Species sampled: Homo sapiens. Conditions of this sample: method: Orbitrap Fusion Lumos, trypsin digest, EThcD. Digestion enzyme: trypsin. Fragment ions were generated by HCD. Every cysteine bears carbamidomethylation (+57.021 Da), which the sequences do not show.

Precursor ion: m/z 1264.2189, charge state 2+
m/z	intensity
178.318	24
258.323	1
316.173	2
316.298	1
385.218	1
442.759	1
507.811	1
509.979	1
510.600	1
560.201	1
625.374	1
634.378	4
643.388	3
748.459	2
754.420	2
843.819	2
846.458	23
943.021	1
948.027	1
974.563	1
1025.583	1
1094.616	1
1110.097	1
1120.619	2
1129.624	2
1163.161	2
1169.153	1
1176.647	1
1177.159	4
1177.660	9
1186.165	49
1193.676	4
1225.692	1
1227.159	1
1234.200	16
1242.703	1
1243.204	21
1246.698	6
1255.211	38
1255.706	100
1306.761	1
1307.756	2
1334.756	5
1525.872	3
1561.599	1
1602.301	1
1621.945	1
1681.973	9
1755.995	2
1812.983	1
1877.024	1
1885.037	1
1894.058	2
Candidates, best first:
1. GVALHRPDVYLLPPAREQLNLR 90%
Elemental formula: C114H187N35O30
Calculated mass: 2526.4183 Da
Mass error: +2.0 ppm
Bonds covered: 10 of 21
Annotation: 385.22 = y3-NH3, 634.38 = b6, 643.39 = y5, 754.42 = y6-H2O, 846.46 = b8, 943.02 = b17^2, 1025.58 = y17^2, 1120.62 = b20^2, 1176.65 = y10-NH3, 1177.16 = b21^2, 1177.66 = y20-NH3^2, 1186.17 = y20^2, 1193.68 = y10, 1255.21 = precursor-H2O^2, 1255.71 = precursor-NH3^2, 1306.76 = y11, 1307.76 = y11+i, 1334.76 = b12, 1681.97 = y14, 1756.00 = b16, 1877.02 = y16-NH3, 1885.04 = b17, 1894.06 = y16